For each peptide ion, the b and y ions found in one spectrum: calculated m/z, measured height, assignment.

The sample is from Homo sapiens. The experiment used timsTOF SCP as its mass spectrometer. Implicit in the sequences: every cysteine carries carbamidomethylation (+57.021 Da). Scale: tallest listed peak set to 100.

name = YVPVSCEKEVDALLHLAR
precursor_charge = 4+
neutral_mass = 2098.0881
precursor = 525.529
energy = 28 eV
n,M/Z,Rel. Int.,ion
1,246.156,30,y2
2,248.653,100,y4^2
3,359.240,69,y3
4,397.256,53,y7^2
5,454.769,34,y8^2
6,496.299,73,y4
7,568.825,38,y10^2
8,609.383,39,y5
9,632.872,34,y11^2
10,722.467,60,y6
11,777.409,62,y13^2
12,793.504,36,y7
13,820.925,33,y14^2
14,870.459,16,y15^2
15,908.531,27,y8
16,1007.600,51,y9
17,1136.642,20,y10
$$$$

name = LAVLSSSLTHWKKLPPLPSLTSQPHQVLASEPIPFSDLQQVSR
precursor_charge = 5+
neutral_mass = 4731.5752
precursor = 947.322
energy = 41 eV
n,M/Z,Rel. Int.,ion
1,245.143,41,y4^2
2,262.151,47,y2
3,361.219,5,y3
4,397.281,32,b4
5,489.278,12,y4
6,571.345,22,b6
7,588.804,100,y10^2
8,617.337,18,y5
9,645.346,5,y11^2
10,730.421,5,y6
11,845.448,39,y7
12,932.480,32,y8
13,936.559,43,b17^2
14,1079.548,11,y9
15,1176.601,7,y10
$$$$

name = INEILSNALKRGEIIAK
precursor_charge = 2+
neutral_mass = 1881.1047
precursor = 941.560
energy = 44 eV
n,M/Z,Rel. Int.,ion
1,228.134,86,b2
2,331.234,100,y3
3,357.177,88,b3
4,444.318,86,y4
5,470.261,75,b4
6,583.345,49,b5
7,786.483,65,y7
8,855.457,69,b8
$$$$

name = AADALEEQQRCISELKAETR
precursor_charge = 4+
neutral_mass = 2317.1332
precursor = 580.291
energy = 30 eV
n,M/Z,Rel. Int.,ion
1,258.108,100,b3
2,276.167,48,y2
3,467.254,93,y8^2
4,476.246,60,y4
5,603.811,75,y10^2
6,604.341,10,y5
7,717.425,41,y6
8,809.920,83,y13^2
9,846.468,83,y7
10,933.500,47,y8
11,938.963,56,y15^2
12,1046.584,36,y9
$$$$

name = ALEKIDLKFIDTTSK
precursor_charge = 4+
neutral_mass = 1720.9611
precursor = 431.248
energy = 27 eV
n,M/Z,Rel. Int.,ion
1,335.193,92,y3
2,436.240,100,y4
3,470.261,98,y8^2
4,551.267,65,y5
5,555.350,82,b5
6,664.351,17,y6
7,811.420,65,y7
$$$$

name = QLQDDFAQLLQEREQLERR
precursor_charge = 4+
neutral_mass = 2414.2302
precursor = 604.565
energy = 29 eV
n,M/Z,Rel. Int.,ion
1,242.150,77,b2
2,331.220,61,y2
3,370.208,73,b3
4,460.263,24,y3
5,558.299,100,y8^2
6,622.329,65,y9^2
7,678.871,60,y10^2
8,735.413,75,y11^2
9,799.442,65,y12^2
10,830.448,40,y6
11,834.961,64,y13^2
$$$$

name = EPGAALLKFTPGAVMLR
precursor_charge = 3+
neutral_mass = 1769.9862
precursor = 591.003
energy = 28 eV
n,M/Z,Rel. Int.,ion
1,372.215,97,y7^2
2,419.243,100,y3
3,422.739,65,y8^2
4,514.792,68,b10^2
5,518.312,70,y4
6,560.321,95,y10^2
7,589.349,37,y5
8,616.863,68,y11^2
9,646.370,22,y6
10,652.366,47,b7
11,673.405,83,y12^2
12,708.923,70,y13^2
13,743.423,31,y7
14,744.442,38,y14^2
15,772.953,96,y15^2
16,844.471,26,y8
17,991.539,50,y9
18,1119.634,8,y10
$$$$

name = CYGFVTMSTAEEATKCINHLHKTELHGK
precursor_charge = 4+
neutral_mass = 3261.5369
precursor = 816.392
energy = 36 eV
n,M/Z,Rel. Int.,ion
1,324.101,66,b2
2,341.193,17,y3
3,381.123,100,b3
4,454.277,13,y4
5,475.264,32,y8^2
6,528.191,33,b4
7,627.260,16,b5
8,657.357,20,y11^2
9,684.367,9,y6
10,728.307,17,b6
11,812.462,18,y7
12,857.962,15,y14^2
13,859.348,11,b7
14,944.005,23,y16^2
15,949.521,10,y8
16,1008.526,19,y17^2
17,1108.566,14,y19^2
18,1118.464,11,b10
$$$$

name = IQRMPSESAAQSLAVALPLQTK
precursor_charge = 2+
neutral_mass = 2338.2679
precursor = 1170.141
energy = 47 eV
n,M/Z,Rel. Int.,ion
1,242.150,100,b2
2,398.251,54,b3
3,586.356,27,y5
4,699.440,24,y6
5,770.477,56,y7
6,842.419,34,b7
7,869.545,60,y8
8,940.583,22,y9
$$$$

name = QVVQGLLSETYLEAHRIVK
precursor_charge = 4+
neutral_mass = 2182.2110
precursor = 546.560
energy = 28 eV
n,M/Z,Rel. Int.,ion
1,228.134,71,b2
2,327.203,36,b3
3,362.235,80,y6^2
4,426.756,89,y7^2
5,455.261,30,b4
6,483.298,75,y8^2
7,512.283,26,b5
8,515.366,36,y4
9,564.830,49,y9^2
10,615.354,44,y10^2
11,625.367,9,b6
12,652.425,73,y5
13,679.875,55,y11^2
14,723.391,100,y12^2
15,723.462,36,y6
16,779.933,91,y13^2
17,825.483,87,b8
18,852.505,52,y7
19,864.986,60,y15^2
20,954.525,41,b9
21,965.589,44,y8
22,1128.652,69,y9
$$$$

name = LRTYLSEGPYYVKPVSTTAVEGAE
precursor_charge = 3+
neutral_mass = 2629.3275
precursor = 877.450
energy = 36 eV
n,M/Z,Rel. Int.,ion
1,276.119,57,y3
2,405.162,63,y4
3,504.230,37,y5
4,575.267,100,y6
5,721.869,65,b12^2
6,920.484,39,b8
7,1064.060,30,b19^2
$$$$